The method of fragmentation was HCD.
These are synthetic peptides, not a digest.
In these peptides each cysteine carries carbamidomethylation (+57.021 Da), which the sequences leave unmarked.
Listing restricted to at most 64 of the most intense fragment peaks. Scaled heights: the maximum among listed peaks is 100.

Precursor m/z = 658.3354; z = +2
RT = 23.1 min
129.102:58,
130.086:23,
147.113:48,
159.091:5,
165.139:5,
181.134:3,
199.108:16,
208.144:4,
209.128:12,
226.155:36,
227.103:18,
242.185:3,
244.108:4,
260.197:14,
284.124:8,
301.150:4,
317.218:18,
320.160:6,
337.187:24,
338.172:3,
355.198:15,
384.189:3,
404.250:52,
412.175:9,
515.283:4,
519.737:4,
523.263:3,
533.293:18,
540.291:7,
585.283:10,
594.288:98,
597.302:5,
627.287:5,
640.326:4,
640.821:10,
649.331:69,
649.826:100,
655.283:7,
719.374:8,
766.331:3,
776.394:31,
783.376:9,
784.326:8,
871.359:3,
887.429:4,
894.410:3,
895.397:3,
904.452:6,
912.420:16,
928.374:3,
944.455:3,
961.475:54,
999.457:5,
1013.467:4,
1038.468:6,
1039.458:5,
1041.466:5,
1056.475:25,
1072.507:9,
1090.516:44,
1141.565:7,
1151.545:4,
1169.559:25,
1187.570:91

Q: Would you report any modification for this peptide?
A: The answer is no.

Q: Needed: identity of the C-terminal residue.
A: K (lysine).

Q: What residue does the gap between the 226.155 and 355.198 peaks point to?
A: The step is 129.043; glutamate (E) has residue mass 129.043 and matches it.

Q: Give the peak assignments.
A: 147.113 [y1], 260.197 [y2], 317.218 [y3], 404.250 [y4], 533.293 [y5], 719.374 [y6], 776.394 [y7], 904.452 [y8], 961.475 [y9], 1090.516 [y10], 1187.570 [y11], 594.288 [y11 2+], 226.155 [b2], 355.198 [b3], 597.302 [b6], 783.376 [b7], 912.420 [b8], 999.457 [b9], 1056.475 [b10], 1169.559 [b11], 585.283 [b11 2+], 129.102 [y1-H2O], 130.086 [y1-NH3], 242.185 [y2-H2O], 515.283 [y5-H2O], 887.429 [y8-NH3], 944.455 [y9-NH3], 1072.507 [y10-H2O], 208.144 [b2-H2O], 209.128 [b2-NH3], 337.187 [b3-H2O], 338.172 [b3-NH3], 894.410 [b8-H2O], 895.397 [b8-NH3], 1038.468 [b10-H2O], 519.737 [b10-H2O 2+], 1151.545 [b11-H2O], 1141.565 [a11], 649.331 [precursor-H2O 2+], 649.826 [precursor-NH3 2+], 199.108 [PE-CO internal], 227.103 [PE internal], 244.108 [GW internal], 284.124 [PEG internal], 655.283 [PEGQGW internal], 159.091 [imm(W)]

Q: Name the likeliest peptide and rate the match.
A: KPEGQGWESGLK
How sure: 0.99

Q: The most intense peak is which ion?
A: Identity of m/z 649.826: precursor-NH3 2+ - the whole peptide after loss of ammonia.

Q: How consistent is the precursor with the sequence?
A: Calculated m/z 658.3357 implies an error of -0.4 ppm.